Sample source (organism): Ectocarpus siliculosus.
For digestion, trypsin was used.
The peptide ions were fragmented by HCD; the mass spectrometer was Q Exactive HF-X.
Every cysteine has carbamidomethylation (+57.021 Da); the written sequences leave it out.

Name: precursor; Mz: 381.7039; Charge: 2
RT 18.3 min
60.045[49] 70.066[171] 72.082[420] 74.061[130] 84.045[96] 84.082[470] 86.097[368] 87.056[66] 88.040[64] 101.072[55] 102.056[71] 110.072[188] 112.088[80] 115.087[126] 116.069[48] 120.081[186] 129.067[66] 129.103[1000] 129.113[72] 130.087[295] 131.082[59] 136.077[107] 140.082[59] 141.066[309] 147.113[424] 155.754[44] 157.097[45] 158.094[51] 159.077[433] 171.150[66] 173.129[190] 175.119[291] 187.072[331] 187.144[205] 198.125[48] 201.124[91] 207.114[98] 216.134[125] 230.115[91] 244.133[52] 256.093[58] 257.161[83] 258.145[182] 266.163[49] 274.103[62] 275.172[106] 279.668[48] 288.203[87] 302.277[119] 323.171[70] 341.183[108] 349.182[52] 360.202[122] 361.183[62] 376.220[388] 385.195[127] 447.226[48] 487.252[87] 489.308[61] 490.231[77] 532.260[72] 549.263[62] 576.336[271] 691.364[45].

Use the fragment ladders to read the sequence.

The neutral mass is 761.393 Da for the 2+ precursor at m/z 381.7039.

Here is the y series, read from the C-terminus and starting from water plus a proton (19.018):
y1 147.113: +128.095 = K
y2 275.172: +128.059 = Q
y3 376.220: +101.048 = T
y4 489.308: +113.088 = L/I
y5 576.336: +87.028 = S
y6 691.364: +115.028 = D
Subtract the last y ion from the whole peptide (MH+): 71.04 = A

b ions, from the N-terminus, starting at a proton (1.007):
b? 187.072: +186.065 = maybe W, or A + D, or E + G; order not shown
b? 274.103: +87.031 = S

Calculated mass 761.392 Da; matched peptide ADSITQK. Note that the steps do not separate L from I.

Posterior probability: 0.99
Peak annotations: y1 (147.113), y2 (275.172), y3 (376.220), y4 (489.308), y5 (576.336), y6 (691.364), b2 (187.072), b3 (274.103), y1-H2O (129.103), y1-NH3 (130.087), y2-H2O (257.161), y2-NH3 (258.145), y5-H2O^2 (279.668), b3-H2O (256.093), a2 (159.077), immonium S (60.045), immonium T (74.061), immonium Q-NH3 (84.045), immonium K-NH3 (84.082), immonium L/I (86.097), immonium D (88.040), immonium Q (101.072)